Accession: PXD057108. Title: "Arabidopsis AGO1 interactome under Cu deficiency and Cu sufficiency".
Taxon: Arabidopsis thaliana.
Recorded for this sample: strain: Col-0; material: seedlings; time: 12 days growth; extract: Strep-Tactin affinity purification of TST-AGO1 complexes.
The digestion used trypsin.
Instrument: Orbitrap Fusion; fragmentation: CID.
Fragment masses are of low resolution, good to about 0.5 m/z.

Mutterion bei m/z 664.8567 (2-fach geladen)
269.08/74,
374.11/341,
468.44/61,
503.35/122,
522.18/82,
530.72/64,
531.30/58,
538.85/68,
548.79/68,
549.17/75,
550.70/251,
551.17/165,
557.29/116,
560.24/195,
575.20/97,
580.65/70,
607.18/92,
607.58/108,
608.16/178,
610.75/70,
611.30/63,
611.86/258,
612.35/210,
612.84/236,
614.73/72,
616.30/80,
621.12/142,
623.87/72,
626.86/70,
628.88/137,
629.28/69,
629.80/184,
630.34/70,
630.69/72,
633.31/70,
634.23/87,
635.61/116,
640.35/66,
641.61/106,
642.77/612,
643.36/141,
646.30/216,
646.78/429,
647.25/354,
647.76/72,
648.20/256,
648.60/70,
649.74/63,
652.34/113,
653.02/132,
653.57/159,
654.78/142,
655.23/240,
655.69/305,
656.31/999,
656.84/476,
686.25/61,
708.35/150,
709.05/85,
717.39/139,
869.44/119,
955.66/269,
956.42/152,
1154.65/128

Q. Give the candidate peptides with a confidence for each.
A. TNNLNRLEAQR (very strong)

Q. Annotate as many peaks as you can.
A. {"y3": 374.11, "y4": 503.35, "y5": 616.30, "b5": 557.29, "b8": 955.66, "b10": 1154.65, "y7-17": 869.44, "parent-18^2": 656.31, "parent-17^2": 656.84}

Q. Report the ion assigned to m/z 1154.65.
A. The peak at m/z 1154.65 comes from b10, that is, the first 10 residues (TNNLNRLEAQ), charge 1+.

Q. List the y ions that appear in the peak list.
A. y3, y4 and y5.

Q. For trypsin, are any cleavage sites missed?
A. Yes: after R6 (1 in all).